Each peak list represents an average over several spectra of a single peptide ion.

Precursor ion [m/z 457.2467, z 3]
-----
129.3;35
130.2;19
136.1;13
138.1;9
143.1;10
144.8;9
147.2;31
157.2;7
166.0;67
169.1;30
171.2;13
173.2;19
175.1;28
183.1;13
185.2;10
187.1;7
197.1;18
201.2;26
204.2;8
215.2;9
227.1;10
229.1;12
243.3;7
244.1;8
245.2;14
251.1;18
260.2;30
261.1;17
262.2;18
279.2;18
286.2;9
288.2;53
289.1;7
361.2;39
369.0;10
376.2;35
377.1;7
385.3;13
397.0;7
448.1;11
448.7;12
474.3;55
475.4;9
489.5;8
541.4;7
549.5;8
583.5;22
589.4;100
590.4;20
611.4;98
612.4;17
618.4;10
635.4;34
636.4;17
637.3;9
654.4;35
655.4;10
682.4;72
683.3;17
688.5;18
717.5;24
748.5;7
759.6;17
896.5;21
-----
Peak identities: b2^2 at 144.8 | y1-H2O at 157.2 | y1 at 175.1 | y2-NH3 at 245.2 | a2 at 260.2 | y2 at 262.2 | b2 at 288.2 | y3 at 361.2 | b3 at 385.3 | b8^2 at 448.7 | y4 at 474.3 | y4 M+1 at 475.4 | y5 at 589.4 | y5 M+1 at 590.4 | b5 at 611.4 | b5 M+1 at 612.4 | b6 at 682.4 | b6 M+1 at 683.3 | y6 at 688.5 | y7 at 759.6 | b8 at 896.5
First choice: RMPPEAVDLVSR
Est. probability: 0.99
Calculated mass: 1368.7184 Da
Matched intensity: 49%
Cleavages seen: 9 of 11

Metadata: The sample comes from Zea mays. MS2 fragmentation method: HCD. Low-resolution MS/MS; allow 0.5 m/z on fragment masses.